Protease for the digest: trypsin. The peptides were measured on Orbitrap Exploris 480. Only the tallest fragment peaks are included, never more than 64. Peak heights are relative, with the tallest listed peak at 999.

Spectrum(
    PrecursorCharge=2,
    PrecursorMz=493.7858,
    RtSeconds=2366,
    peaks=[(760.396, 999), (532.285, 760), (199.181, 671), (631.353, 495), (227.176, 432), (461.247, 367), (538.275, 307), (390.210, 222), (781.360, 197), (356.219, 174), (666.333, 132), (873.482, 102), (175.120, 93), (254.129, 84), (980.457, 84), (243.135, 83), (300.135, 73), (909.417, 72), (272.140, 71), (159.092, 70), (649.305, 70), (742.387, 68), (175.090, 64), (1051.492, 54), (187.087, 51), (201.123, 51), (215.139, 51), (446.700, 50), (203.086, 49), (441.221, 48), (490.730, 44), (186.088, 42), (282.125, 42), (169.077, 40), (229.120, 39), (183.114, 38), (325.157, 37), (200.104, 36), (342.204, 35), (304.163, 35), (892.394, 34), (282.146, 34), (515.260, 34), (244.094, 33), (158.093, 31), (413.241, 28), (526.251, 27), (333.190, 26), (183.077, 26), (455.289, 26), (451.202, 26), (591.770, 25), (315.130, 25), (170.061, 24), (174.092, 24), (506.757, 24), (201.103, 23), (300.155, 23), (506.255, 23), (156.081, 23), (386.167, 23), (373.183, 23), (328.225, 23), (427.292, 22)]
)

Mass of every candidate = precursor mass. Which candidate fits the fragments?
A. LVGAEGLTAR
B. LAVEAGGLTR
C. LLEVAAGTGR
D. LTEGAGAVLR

Answer: C
Ion types: b and y; matched: 2 for A, 3 for B, 11 for C and 3 for D.

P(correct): 99%
Interpreted peaks: {"y8": 760.396, "y6": 532.285, "a2": 199.181, "y7": 631.353, "b2": 227.176, "y5": 461.247, "y4": 390.210, "b3": 356.219, "y9": 873.482, "y1": 175.120, "LE internal": 243.135, "y8-H2O": 742.387, "EV-CO internal": 201.123, "LE-CO internal": 215.139, "EV internal": 229.120, "AAG internal": 200.104, "LEV internal": 342.204, "EVA-H2O internal": 282.146, "y6-NH3": 515.260, "y1-NH3": 158.093, "LEVA internal": 413.241, "y3": 333.190, "b4": 455.289, "EVA internal": 300.155, "y4-NH3": 373.183, "a3": 328.225, "a4": 427.292}